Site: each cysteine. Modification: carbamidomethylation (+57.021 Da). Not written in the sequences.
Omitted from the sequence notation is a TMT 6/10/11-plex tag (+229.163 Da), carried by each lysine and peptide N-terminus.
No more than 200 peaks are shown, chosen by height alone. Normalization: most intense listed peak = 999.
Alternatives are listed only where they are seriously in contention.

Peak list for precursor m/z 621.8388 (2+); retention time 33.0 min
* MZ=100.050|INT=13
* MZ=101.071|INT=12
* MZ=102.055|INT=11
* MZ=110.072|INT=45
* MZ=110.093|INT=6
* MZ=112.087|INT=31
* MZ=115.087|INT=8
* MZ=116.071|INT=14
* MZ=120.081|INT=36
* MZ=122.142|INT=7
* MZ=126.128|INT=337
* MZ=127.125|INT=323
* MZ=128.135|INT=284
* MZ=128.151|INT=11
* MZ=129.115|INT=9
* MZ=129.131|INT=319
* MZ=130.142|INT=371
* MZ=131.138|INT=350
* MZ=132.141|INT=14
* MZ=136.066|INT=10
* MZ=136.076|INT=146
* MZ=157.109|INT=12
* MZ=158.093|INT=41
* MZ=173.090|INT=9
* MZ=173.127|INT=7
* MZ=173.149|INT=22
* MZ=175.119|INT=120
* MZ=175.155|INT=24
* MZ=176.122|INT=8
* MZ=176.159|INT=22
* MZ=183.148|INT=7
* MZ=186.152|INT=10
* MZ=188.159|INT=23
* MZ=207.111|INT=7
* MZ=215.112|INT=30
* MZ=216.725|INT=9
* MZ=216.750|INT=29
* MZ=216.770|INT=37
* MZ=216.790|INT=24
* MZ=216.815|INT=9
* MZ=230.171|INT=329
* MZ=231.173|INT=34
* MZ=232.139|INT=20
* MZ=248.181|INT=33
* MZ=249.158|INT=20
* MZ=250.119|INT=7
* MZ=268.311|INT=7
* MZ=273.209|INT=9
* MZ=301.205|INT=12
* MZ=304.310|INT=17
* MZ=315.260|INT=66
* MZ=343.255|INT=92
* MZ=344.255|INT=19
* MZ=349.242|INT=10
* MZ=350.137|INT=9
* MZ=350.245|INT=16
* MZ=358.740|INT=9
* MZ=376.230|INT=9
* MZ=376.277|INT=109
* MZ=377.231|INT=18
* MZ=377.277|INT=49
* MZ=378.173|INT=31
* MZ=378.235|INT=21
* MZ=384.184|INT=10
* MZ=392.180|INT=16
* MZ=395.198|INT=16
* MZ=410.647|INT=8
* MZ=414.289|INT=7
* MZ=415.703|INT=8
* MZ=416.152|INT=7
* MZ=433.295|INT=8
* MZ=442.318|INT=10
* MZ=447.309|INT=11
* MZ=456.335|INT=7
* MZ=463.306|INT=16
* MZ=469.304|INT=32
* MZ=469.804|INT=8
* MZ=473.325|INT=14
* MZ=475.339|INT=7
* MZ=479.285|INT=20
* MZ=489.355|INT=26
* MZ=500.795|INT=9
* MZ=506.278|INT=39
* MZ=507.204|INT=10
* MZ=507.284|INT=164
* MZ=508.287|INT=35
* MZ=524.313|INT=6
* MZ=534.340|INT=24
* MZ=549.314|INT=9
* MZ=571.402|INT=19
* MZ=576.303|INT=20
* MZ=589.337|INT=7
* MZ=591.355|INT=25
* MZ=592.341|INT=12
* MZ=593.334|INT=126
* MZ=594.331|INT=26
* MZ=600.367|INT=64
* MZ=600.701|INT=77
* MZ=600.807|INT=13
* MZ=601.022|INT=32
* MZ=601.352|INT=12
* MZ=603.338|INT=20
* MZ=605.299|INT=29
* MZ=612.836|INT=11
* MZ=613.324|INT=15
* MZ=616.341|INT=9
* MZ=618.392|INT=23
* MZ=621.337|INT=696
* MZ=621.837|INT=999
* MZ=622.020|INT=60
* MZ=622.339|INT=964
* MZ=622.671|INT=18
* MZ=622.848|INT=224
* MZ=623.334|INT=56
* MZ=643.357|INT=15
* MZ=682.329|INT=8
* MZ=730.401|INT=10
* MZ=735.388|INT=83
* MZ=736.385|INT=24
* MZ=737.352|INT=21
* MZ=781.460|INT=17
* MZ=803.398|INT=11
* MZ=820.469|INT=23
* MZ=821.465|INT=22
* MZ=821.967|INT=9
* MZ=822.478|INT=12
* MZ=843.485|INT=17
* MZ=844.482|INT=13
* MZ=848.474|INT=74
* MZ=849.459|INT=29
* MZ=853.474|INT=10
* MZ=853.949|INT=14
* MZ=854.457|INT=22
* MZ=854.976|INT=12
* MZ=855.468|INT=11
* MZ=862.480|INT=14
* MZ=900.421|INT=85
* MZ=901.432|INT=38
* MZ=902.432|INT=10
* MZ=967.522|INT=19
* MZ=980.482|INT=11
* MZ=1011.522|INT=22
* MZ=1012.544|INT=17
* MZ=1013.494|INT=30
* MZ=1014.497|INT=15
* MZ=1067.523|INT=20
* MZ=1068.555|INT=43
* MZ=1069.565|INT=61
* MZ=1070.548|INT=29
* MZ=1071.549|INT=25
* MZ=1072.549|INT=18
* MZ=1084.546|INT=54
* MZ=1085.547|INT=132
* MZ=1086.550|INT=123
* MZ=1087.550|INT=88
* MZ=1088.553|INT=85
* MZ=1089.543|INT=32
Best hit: IYDNLYGR
Probability correct: 98%
Alternative assignments: nothing close
Modified residues: only the fixed ones | Mass error: +1.9 ppm | Intensity explained: 59% | Bond coverage: 6 of 7 | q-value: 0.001 | Protein match: Phosphatidylinositol-glycan-specific phospholipase D (Gpld1, Q8R2H5) | Protein positions: 192-199 | Organism: Rattus norvegicus | Measured neutral mass: 1241.663 Da | Order not fixed by the main ion series: D3-N4
Peak labels: prec(2+) (621.837), prec(2+) M+1 (622.339), reporter ion (130.142), reporter ion (131.138), reporter ion (126.128), tag ion (230.171), reporter ion (127.125), reporter ion (129.131), reporter ion (128.135), immonium Y (136.076), y1 (175.119), b1 (343.255), y7 (900.421), b4 (735.388), b5 (848.474), a1 (315.260), b7 (1068.555), y1-NH3 (158.093), y7 M+1 (901.432), tag ion M+1 (231.173), y3-NH3 (378.173), immonium R-NH3 (112.087), y2-NH3 (215.112), y5-NH3 (605.299), b4 M+1 (736.385), b6 (1011.522), y6 (737.352), b3-H2O (603.338), y2 (232.139), b1 M+1 (344.255), y3 (395.198), prec-NH3(2+) (613.324), reporter ion M+1 (132.141), y1-H2O (157.109), prec-H2O(2+) (612.836), y7 M+2 (902.432), immonium R (129.115), y1 M+1 (176.122)

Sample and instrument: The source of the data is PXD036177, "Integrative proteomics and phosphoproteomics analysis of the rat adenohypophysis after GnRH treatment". Species of origin: Rattus norvegicus. Sample details: material: adenohypophysis; multiplexed conditions: negative control and GnRH (gonadorelin) treated. The protease used was trypsin. Instrument: Q Exactive HF, HCD.